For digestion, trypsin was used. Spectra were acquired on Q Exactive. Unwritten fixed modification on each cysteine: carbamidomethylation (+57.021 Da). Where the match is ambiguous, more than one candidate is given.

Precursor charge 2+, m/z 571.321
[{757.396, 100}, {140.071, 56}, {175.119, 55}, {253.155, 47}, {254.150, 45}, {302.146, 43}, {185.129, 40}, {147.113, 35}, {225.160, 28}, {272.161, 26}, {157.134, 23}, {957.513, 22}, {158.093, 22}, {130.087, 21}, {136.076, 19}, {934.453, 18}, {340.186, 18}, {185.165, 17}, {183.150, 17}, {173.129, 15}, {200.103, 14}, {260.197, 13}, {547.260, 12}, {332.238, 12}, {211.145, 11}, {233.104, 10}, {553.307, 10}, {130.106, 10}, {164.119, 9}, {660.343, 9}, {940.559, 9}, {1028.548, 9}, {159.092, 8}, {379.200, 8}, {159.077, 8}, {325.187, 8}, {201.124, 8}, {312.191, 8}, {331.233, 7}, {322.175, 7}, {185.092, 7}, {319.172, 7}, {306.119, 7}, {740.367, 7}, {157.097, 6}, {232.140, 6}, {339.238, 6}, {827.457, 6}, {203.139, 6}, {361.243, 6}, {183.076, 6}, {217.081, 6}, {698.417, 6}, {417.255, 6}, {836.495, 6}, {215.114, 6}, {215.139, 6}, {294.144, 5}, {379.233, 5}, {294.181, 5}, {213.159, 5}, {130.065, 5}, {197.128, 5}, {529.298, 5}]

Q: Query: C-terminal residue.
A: The residue is arginine (R).

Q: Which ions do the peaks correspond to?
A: y(1) +R 175.119, y(3) +GS 319.172, y(5) +NN 547.260, y(6) +I 660.343, y(7) +P 757.396, y(7)++ 379.200, y(9) +SL 957.513, y(10) +A 1028.548, b(2) +IA 185.129, b(3) +S 272.161, y(1)-NH3 158.093, y(3)-NH3 302.146, y(7)-NH3 740.367, b(3)-H2O 254.150, a(2) 157.134, int AS 159.077, int SL-CO 173.129, int LP-CO 183.150, int SL 201.124, int LP 211.145, int PIN 325.187

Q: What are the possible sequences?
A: IASLPINNGSR
Match probability: 99%

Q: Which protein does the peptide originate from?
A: Sorting nexin 1 (SNX1, A0A9L0SI41), residues 62 to 72.

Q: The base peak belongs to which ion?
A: The peak at m/z 757.396 comes from y(7), that is, the last 7 residues (PINNGSR), charge 1+.

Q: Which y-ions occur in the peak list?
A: y1, y3, y5, y6, y7, y9 and y10.